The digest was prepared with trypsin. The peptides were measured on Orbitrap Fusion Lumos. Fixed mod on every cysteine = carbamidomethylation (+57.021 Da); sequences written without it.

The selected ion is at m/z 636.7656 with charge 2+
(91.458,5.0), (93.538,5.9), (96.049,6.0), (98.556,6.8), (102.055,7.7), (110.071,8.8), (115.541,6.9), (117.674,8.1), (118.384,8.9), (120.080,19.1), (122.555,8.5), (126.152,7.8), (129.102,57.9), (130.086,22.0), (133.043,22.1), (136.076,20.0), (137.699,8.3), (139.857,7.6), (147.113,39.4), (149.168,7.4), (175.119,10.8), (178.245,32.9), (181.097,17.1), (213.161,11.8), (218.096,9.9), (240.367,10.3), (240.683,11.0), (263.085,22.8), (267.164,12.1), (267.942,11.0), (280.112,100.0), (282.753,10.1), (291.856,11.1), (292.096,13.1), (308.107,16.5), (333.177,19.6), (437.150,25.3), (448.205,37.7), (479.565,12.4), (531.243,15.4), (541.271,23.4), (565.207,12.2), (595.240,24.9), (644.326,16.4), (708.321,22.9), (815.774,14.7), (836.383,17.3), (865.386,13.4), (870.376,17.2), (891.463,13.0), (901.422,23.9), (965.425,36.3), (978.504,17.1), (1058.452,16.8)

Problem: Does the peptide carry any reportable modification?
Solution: Yes, the peptide is modified: oxidation on M6 and deamidation on N7.

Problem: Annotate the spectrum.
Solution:
- immonium E, 102.055
- immonium F, 120.080
- y1-H2O, 129.102
- y1-NH3, 130.086
- a1, 133.043
- y1, 147.113
- a2, 280.112
- b2, 308.107
- y3, 333.177
- b3, 437.150
- y4, 448.205
- y5-CH4SO, 531.243
- b4, 565.207
- y5, 595.240
- y6-CH4SO, 644.326
- y6, 708.321
- y7, 836.383
- y8-CH4SO, 901.422
- y8, 965.425

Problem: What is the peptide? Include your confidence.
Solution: CFEQIM[+15.9949]N[+0.9840]GEK
Estimated probability: 99%
Also possible: n/a

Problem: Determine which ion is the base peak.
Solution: m/z 280.112 corresponds to a2, i.e. the first 2 residues (CF), charge 1+, minus CO.